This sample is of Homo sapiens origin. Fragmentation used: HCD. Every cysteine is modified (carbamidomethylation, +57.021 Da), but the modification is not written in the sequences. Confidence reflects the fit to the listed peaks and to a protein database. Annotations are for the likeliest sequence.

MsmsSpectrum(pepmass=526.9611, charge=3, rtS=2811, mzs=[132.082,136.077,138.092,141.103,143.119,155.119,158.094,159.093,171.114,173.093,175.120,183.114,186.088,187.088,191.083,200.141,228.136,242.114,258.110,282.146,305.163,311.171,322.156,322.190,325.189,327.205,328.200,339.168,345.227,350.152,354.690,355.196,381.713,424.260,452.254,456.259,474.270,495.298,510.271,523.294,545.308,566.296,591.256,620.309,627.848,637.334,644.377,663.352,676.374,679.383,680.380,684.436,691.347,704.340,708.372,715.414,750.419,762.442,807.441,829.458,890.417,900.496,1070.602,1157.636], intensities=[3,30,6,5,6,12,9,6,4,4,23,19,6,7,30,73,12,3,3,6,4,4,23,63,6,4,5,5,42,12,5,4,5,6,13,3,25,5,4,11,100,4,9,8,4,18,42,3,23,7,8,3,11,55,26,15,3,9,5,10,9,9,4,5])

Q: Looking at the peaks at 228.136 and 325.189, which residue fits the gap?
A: Here the gap is 97.053, a match for proline (P) with its residue mass of 97.053.

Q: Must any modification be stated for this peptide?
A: No.

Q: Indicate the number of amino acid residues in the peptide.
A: Length: 16 residues.

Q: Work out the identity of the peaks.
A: 175.120 is y1, 345.227 is y3, 474.270 is y4, 545.308 is y5, 644.377 is y6, 715.414 is y7, 829.458 is y8, 900.496 is y9, 1070.602 is y11, 1157.636 is y12, 627.848 is y13 2+, 676.374 is y14 2+, 228.136 is b2, 325.189 is b3, 566.296 is b6, 679.383 is b7, 750.419 is b8, 158.094 is y1-NH3, 328.200 is y3-NH3, 456.259 is y4-H2O, 200.141 is a2, 143.119 is internal GL-CO, 171.114 is internal GL, 186.088 is internal AN, 242.114 is internal PSG, 258.110 is internal AEG, 282.146 is internal PPS, 339.168 is internal PPSG, 452.254 is internal PPSGL, 523.294 is internal PPSGLA

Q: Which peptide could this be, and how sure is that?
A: {"NLPPSGLANAVAEGIR": "confident"}

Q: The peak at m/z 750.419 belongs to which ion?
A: What appears at m/z 750.419 is b8, namely the first 8 residues (NLPPSGLA), charge 1+.

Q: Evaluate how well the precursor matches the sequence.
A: We calculate m/z 526.9581, so the error is +5.6 ppm.